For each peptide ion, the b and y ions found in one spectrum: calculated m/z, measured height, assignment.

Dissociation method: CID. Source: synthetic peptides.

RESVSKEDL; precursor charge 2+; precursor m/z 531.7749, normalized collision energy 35
[247.129,4] [y2]
[280.145,1] [b5 2+]
[286.151,3] [b2]
[296.153,1] [y5 2+]
[344.193,1] [b6 2+]
[373.183,4] [b3]
[376.171,2] [y3]
[389.203,1] [y7 2+]
[408.714,34] [b7 2+]
[466.228,100] [b8 2+]
[472.251,23] [b4]
[504.266,4] [y4]
[559.283,21] [b5]
[591.298,5] [y5]
[687.378,38] [b6]
[690.367,1] [y6]
[777.399,2] [y7]
[816.421,10] [b7]
[906.441,1] [y8]
[931.448,1] [b8]

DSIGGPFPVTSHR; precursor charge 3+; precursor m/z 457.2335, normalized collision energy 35
[175.119,2] [y1]
[200.109,1] [y3 2+]
[203.066,3] [b2]
[300.167,1] [y5 2+]
[312.178,1] [y2]
[316.150,3] [b3]
[348.693,1] [y6 2+]
[373.172,2] [b4]
[399.210,1] [y3]
[422.227,1] [y7 2+]
[430.193,1] [b5]
[470.754,3] [y8 2+]
[499.264,14] [y9 2+]
[527.246,1] [b6]
[527.775,100] [y10 2+]
[584.317,19] [y11 2+]
[598.291,1] [b12 2+]
[599.326,1] [y5]
[627.833,1] [y12 2+]
[674.314,1] [b7]
[696.379,1] [y6]
[771.367,1] [b8]
[843.447,1] [y7]
[870.436,1] [b9]
[940.500,1] [y8]

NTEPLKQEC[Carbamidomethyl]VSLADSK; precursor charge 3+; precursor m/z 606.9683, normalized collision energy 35
[175.090,1] [y3 2+]
[210.608,1] [y4 2+]
[216.098,11] [b2]
[234.145,5] [y2]
[267.150,1] [y5 2+]
[342.190,1] [b6 2+]
[345.140,4] [b3]
[349.172,2] [y3]
[360.200,1] [y7 2+]
[406.219,1] [b7 2+]
[420.209,5] [y4]
[440.216,1] [y8 2+]
[442.193,1] [b4]
[470.740,2] [b8 2+]
[504.737,1] [y9 2+]
[533.293,7] [y5]
[550.756,6] [b9 2+]
[555.277,4] [b5]
[600.290,1] [b10 2+]
[620.325,18] [y6]
[632.814,2] [y11 2+]
[643.806,2] [b11 2+]
[683.372,1] [b6]
[689.356,1] [y12 2+]
[700.348,1] [b12 2+]
[719.393,7] [y7]
[735.867,1] [b13 2+]
[737.882,100] [y13 2+]
[793.380,10] [b14 2+]
[802.403,38] [y14 2+]
[811.431,1] [b7]
[836.896,1] [b15 2+]
[852.927,1] [y15 2+]
[879.424,3] [y8]
[940.473,1] [b8]
[1008.467,1] [y9]
[1100.504,1] [b9]
[1136.525,1] [y10]
[1199.573,1] [b10]
[1286.604,1] [b11]

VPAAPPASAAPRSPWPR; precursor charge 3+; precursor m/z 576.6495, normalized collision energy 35
[175.119,1] [y1]
[197.128,2] [b2]
[268.166,2] [b3]
[272.172,1] [y2]
[278.156,1] [y4 2+]
[321.672,1] [y5 2+]
[339.203,6] [b4]
[436.255,1] [b5]
[448.248,1] [y7 2+]
[458.251,1] [y3]
[519.286,3] [y9 2+]
[533.308,1] [b6]
[543.806,100] [b12 2+]
[555.304,6] [y4]
[562.802,3] [y10 2+]
[587.322,2] [b13 2+]
[598.320,1] [y11 2+]
[604.345,1] [b7]
[642.336,1] [y5]
[646.847,5] [y12 2+]
[691.377,1] [b8]
[695.373,47] [y13 2+]
[728.888,1] [b15 2+]
[730.891,16] [y14 2+]
[762.414,1] [b9]
[777.415,1] [b16 2+]
[798.437,1] [y6]
[814.936,7] [y16 2+]
[833.452,1] [b10]
[895.490,1] [y7]
[930.504,1] [b11]
[966.527,1] [y8]
[1037.564,1] [y9]

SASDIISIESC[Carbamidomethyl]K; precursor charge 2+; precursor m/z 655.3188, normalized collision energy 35
[246.108,2] [b3]
[307.143,4] [y2]
[361.135,11] [b4]
[362.171,6] [y6 2+]
[394.175,30] [y3]
[474.219,39] [b5]
[475.255,12] [y8 2+]
[523.218,53] [y4]
[576.284,15] [y10 2+]
[587.304,45] [b6]
[636.302,46] [y5]
[674.336,15] [b7]
[723.334,100] [y6]
[787.420,14] [b8]
[836.418,90] [y7]
[916.462,16] [b9]
[949.502,12] [y8]
[1003.494,4] [b10]
[1064.529,17] [y9]
[1151.561,13] [y10]
[1163.525,10] [b11]
[1222.598,1] [y11]

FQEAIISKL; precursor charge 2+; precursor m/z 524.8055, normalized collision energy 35
[260.197,6] [y2]
[276.134,26] [b2]
[287.202,1] [y5 2+]
[347.229,19] [y3]
[387.242,1] [y7 2+]
[405.177,9] [b3]
[451.271,11] [y8 2+]
[459.258,100] [b8 2+]
[460.313,51] [y4]
[476.214,9] [b4]
[573.397,9] [y5]
[589.298,23] [b5]
[644.434,13] [y6]
[702.382,19] [b6]
[773.477,55] [y7]
[789.414,10] [b7]
[901.535,2] [y8]
[917.509,17] [b8]

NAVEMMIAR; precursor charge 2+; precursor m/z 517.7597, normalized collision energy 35
[175.119,2] [y1]
[186.087,11] [b2]
[246.156,8] [y2]
[285.156,39] [b3]
[311.164,1] [y5 2+]
[359.240,10] [y3]
[375.685,1] [y6 2+]
[414.198,11] [b4]
[425.220,7] [y7 2+]
[460.738,4] [y8 2+]
[490.281,14] [y4]
[545.239,5] [b5]
[621.321,24] [y5]
[676.279,6] [b6]
[750.364,100] [y6]
[789.363,7] [b7]
[849.432,57] [y7]
[860.400,3] [b8]
[920.469,1] [y8]

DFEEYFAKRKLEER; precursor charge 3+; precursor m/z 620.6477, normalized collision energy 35
[175.119,1] [y1]
[217.106,2] [y3 2+]
[263.103,7] [b2]
[304.162,11] [y2]
[337.695,1] [y5 2+]
[392.145,3] [b3]
[415.746,5] [y6 2+]
[433.204,2] [y3]
[479.793,4] [y7 2+]
[515.312,7] [y8 2+]
[515.729,7] [b8 2+]
[521.188,4] [b4]
[546.288,4] [y4]
[588.846,20] [y9 2+]
[593.780,4] [b9 2+]
[657.828,1] [b10 2+]
[670.378,35] [y10 2+]
[674.383,4] [y5]
[684.251,1] [b5]
[714.370,2] [b11 2+]
[734.899,59] [y11 2+]
[778.891,23] [b12 2+]
[799.420,100] [y12 2+]
[830.484,1] [y6]
[831.320,1] [b6]
[843.412,10] [b13 2+]
[872.954,2] [y13 2+]
[902.357,1] [b7]
[958.579,1] [y7]
[1030.452,1] [b8]
[1176.685,1] [y9]
[1186.553,1] [b9]
[1339.748,1] [y10]

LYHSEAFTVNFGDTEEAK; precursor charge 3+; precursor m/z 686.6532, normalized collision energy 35
[218.150,3] [y2]
[277.155,1] [b2]
[289.145,1] [y5 2+]
[315.648,1] [b5 2+]
[346.659,1] [y6 2+]
[347.193,4] [y3]
[351.166,1] [b6 2+]
[375.169,1] [y7 2+]
[414.214,2] [b3]
[448.703,7] [y8 2+]
[475.224,8] [b8 2+]
[476.235,8] [y4]
[505.725,32] [y9 2+]
[524.759,20] [b9 2+]
[555.259,20] [y10 2+]
[577.283,13] [y5]
[581.780,25] [b10 2+]
[605.783,12] [y11 2+]
[630.288,7] [b5]
[655.314,43] [b11 2+]
[679.317,1] [y12 2+]
[692.310,2] [y6]
[701.325,3] [b6]
[714.836,1] [y13 2+]
[741.338,5] [b13 2+]
[749.331,100] [y7]
[779.357,2] [y14 2+]
[822.873,1] [y15 2+]
[848.394,10] [b7]
[856.384,7] [b15 2+]
[891.402,2] [y16 2+]
[896.400,41] [y8]
[920.905,10] [b16 2+]
[949.441,16] [b8]
[956.423,6] [b17 2+]
[972.934,1] [y17 2+]
[1010.443,57] [y9]
[1048.510,18] [b9]
[1109.511,3] [y10]
[1162.553,9] [b10]
[1210.559,1] [y11]
[1309.621,1] [b11]
[1428.664,1] [y13]

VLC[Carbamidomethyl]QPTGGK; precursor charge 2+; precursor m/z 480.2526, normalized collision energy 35
[147.113,2] [y1]
[204.134,1] [y2]
[213.160,24] [b2]
[230.132,1] [y5 2+]
[261.156,3] [y3]
[294.161,1] [y6 2+]
[362.203,3] [y4]
[373.190,18] [b3]
[374.176,85] [y7 2+]
[430.718,24] [y8 2+]
[459.256,33] [y5]
[501.249,8] [b4]
[587.315,21] [y6]
[598.302,1] [b5]
[699.349,4] [b6]
[747.345,100] [y7]
[756.371,1] [b7]
[813.392,2] [b8]
[860.429,4] [y8]

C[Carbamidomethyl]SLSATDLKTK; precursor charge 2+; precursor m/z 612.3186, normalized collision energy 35
[248.070,31] [b2]
[248.160,31] [y2]
[353.211,1] [y6 2+]
[361.154,33] [b3]
[376.255,6] [y3]
[432.245,11] [y8 2+]
[448.186,15] [b4]
[488.742,16] [b9 2+]
[488.787,16] [y9 2+]
[489.340,32] [y4]
[519.223,16] [b5]
[532.303,16] [y10 2+]
[539.266,11] [b10 2+]
[705.414,44] [y6]
[735.298,21] [b7]
[776.451,51] [y7]
[848.382,7] [b8]
[863.483,100] [y8]
[976.477,47] [b9]
[976.567,47] [y9]
[1063.599,5] [y10]
[1077.525,17] [b10]